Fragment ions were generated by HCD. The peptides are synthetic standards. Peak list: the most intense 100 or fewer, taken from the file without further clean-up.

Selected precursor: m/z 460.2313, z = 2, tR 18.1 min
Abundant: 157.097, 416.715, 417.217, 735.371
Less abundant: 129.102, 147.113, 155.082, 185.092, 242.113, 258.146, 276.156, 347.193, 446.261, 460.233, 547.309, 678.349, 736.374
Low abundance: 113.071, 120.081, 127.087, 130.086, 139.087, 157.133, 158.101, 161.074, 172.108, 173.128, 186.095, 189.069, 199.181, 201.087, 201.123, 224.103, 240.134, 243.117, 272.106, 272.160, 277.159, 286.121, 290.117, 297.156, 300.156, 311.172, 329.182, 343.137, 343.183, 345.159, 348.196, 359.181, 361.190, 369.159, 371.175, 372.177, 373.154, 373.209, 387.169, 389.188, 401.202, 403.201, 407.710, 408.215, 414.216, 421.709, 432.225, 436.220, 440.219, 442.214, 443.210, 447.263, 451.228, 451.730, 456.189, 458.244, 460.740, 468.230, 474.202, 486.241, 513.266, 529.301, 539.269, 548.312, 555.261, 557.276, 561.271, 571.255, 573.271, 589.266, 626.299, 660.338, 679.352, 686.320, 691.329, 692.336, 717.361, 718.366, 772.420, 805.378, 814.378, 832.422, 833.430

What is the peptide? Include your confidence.
SPGMTVAEK
Probability correct: 0.99

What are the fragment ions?
127.087 int. PG-28
129.102 y1-18
130.086 y1-17
147.113 y1
155.082 int. PG
157.097 a2
158.101 a2 13C
161.074 int. GM-28
173.128 int. TV-28
185.092 b2
186.095 b2 13C
189.069 int. GM
201.087 int. AE
201.123 int. TV
224.103 b3-18
242.113 b3
243.117 b3 13C
258.146 y2-18
272.106 int. GMT-18
272.160 int. TVA
276.156 y2
277.159 y2 13C
286.121 int. PGM
290.117 int. GMT
300.156 int. VAE
329.182 y3-18
345.159 a4
347.193 y3
348.196 y3 13C
359.181 y7-18^2
373.154 b4
387.169 int. PGMT
389.188 int. GMTV
401.202 int. TVAE
403.201 int. MTVA
407.710 y8-18^2
408.215 y8-18^2 13C
416.715 y8^2
417.217 y8^2 13C
446.261 y4
447.263 y4 13C
451.228 parent-18^2
451.730 parent-18^2 13C
456.189 b5-18
460.233 parent^2
474.202 b5
486.241 int. PGMTV
529.301 y5-18
547.309 y5
548.312 y5 13C
555.261 b6-18
557.276 int. PGMTVA
573.271 b6
626.299 b7-18
660.338 y6-18
678.349 y6
679.352 y6 13C
717.361 y7-18
718.366 y7-18 13C
735.371 y7
736.374 y7 13C
832.422 y8
833.430 y8 13C

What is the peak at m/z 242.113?
For m/z 242.113, the assignment is b3: the first 3 residues (SPG), charge 1+.

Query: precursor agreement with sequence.
Expected m/z 460.2313; deviation 0.0 ppm.